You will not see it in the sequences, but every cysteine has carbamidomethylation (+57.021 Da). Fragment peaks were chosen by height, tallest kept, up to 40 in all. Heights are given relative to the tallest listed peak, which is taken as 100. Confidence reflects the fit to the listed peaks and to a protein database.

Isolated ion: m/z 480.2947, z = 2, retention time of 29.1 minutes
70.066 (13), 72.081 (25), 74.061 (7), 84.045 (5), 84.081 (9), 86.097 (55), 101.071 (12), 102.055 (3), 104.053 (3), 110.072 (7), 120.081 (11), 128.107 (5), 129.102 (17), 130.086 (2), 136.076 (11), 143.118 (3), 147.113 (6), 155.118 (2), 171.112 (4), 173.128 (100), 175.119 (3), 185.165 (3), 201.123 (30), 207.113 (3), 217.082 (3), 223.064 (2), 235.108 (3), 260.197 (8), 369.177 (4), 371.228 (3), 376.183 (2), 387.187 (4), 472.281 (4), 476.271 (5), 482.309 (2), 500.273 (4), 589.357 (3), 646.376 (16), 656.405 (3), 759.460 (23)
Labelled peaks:
ion	m/z
y1 +K	147.113
y2 +L	260.197
y4 +SE	476.271
y5 +L	589.357
y6 +G	646.376
y7 +I	759.460
b2 +TV	201.123
b4 +IG	371.228
y1-H2O	129.102
y1-NH3	130.086
a1	74.061
a2	173.128
int IG-CO	143.118
int IG	171.112
int SE	217.082
int GLSE	387.187
Imm-V	72.081
Imm-E-H2O	84.045
Imm-K-NH3	84.081
Imm-L/I	86.097
Imm-E	102.055
Interpretation: TVIGLSELK
Estimated probability: 0.99
Protein: L-fucose isomerase C-terminal domain-containing protein (RIL182_01265, C7GDQ7) | Protein positions: 161-169

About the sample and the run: Source organism: Roseburia intestinalis L1-82. The study asks how the gut Firmicute Roseburia intestinalis degrades dietary β-mannans. Cultures grown on YCFA with glucose or acetylated galactoglucomannan (AcGGM) as sole carbon source were compared by label-free proteomics of gel-fractionated proteins. Experimental condition: strain: L1-82; genome: PRJNA30005; medium: YCFA with 0.5% acetylated galactoglucomannan; time: mid-exponential phase. enzyme=trypsin. Instrument used: Q Exactive. Fragmentation used: HCD.